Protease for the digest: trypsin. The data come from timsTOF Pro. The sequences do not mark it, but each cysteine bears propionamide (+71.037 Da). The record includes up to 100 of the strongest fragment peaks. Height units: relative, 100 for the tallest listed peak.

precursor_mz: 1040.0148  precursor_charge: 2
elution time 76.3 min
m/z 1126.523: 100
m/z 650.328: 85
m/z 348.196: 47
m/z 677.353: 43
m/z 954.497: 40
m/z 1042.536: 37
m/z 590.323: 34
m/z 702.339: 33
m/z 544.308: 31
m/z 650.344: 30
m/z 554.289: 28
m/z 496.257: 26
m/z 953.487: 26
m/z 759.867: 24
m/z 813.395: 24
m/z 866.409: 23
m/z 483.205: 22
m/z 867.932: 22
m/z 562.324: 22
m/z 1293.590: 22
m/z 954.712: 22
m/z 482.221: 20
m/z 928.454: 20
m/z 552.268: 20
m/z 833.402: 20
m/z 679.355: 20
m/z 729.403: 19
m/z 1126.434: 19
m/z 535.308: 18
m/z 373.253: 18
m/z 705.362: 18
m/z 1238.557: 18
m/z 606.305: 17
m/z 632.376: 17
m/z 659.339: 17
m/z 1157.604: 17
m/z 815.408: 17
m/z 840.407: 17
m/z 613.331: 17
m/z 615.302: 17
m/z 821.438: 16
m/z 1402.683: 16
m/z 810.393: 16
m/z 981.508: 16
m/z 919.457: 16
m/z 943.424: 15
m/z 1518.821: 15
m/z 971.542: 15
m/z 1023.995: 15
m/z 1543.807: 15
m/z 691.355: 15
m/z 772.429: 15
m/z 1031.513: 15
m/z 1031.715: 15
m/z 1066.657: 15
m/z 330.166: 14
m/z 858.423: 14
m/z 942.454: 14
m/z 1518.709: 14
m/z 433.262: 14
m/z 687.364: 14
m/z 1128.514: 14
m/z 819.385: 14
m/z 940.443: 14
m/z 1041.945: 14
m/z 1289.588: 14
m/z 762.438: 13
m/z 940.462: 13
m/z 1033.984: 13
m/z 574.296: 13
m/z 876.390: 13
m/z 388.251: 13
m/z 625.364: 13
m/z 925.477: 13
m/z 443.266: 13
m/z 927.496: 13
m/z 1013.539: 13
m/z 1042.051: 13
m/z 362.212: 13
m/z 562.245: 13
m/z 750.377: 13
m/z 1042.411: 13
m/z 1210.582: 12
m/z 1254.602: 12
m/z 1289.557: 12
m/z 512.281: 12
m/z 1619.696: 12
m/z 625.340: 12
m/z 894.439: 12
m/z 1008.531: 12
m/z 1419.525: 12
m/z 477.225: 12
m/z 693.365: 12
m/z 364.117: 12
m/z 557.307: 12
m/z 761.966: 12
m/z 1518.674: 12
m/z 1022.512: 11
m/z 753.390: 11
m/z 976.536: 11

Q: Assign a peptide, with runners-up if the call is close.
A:
1. SLFLTDLYSPEYPGPSHR (high, 99%)

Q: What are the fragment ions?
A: 496.257 is y4, 650.344 is y6, 813.395 is y7, 942.454 is y8, 1126.523 is y10, 1289.588 is y11, 1402.683 is y12, 866.409 is y15^2+, 348.196 is b3, 562.324 is b5, 677.353 is b6, 953.487 is b8, 443.266 is b4-H2O, 544.308 is b5-H2O, 659.339 is b6-H2O, 772.429 is b7-H2O, 1022.512 is b9-H2O, 1031.513 is prec-NH3^2+, 330.166 is internal LTD

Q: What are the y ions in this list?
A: y4, y6, y7, y8, y10, y11, y12 and y15.

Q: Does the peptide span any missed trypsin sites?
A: No site was missed.